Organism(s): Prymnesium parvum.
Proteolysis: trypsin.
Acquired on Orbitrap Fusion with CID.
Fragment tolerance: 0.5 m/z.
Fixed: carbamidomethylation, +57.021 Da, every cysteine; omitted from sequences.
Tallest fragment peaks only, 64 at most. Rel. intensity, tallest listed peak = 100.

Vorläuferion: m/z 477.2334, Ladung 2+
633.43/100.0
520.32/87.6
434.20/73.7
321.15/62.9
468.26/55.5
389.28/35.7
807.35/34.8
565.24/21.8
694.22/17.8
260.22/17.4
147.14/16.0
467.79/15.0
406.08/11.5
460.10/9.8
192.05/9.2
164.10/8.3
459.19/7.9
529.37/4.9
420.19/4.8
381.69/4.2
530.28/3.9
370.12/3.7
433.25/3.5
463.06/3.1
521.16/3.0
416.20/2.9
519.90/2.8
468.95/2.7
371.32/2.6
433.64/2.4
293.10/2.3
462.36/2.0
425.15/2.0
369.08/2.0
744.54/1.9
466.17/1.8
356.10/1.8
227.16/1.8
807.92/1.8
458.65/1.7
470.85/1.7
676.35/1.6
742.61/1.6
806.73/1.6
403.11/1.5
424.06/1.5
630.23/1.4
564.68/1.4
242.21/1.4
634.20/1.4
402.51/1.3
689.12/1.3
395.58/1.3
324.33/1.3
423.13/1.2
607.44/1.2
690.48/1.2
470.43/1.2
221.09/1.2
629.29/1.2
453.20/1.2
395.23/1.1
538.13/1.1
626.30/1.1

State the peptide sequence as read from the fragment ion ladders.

Precursor at m/z 477.2334 and 2+, hence neutral mass 952.452 Da.

The y-ion series, read from the C-terminus, with a start of 19.018 (water plus a proton):
y1 147.14: +128.12 = K/Q
y2 260.22: +113.08 = L/I
y3 389.28: +129.06 = E
y4 520.32: +131.04 = M
y5 633.43: +113.11 = L/I
MH+ exceeds the last y ion by 320.03, corresponding to tentatively C(+57.02) + C(+57.02)

b ladder, starting at 1.007 for a proton, read from the N-terminus:
b ion 192.05: +191.04 = an unassigned stretch
b ion 321.15: +129.10 = E
b ion 434.20: +113.05 = L/I
b ion 565.24: +131.04 = M
b ion 694.22: +128.98 = E
b ion 807.35: +113.13 = L/I
Step from the last b ion to MH+ less water: 128.10 = K/Q

Putting the steps together: <gap 191.04>ELMEL(K/Q). This is not a full sequence. L stands for leucine or isoleucine, which have the same mass.

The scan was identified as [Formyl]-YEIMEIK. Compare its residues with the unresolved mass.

[Formyl]-Y weighs 191.058, for the gap of 191.04.
Peptide mass: 952.458 Da (calculated).

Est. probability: 0.90
Fragment annotation:
m/z 147.14: y1 +K
m/z 260.22: y2 +I
m/z 389.28: y3 +E
m/z 520.32: y4 +M
m/z 633.43: y5 +I
m/z 381.69: y6 2+ +E
m/z 192.05: b1 +[Formyl]-Y
m/z 321.15: b2 +E
m/z 434.20: b3 +I
m/z 565.24: b4 +M
m/z 694.22: b5 +E
m/z 807.35: b6 +I
m/z 416.20: b3-H2O
m/z 164.10: a1
m/z 293.10: a2
m/z 406.08: a3
m/z 468.26: precursor-H2O 2+
m/z 521.16: y4 iso1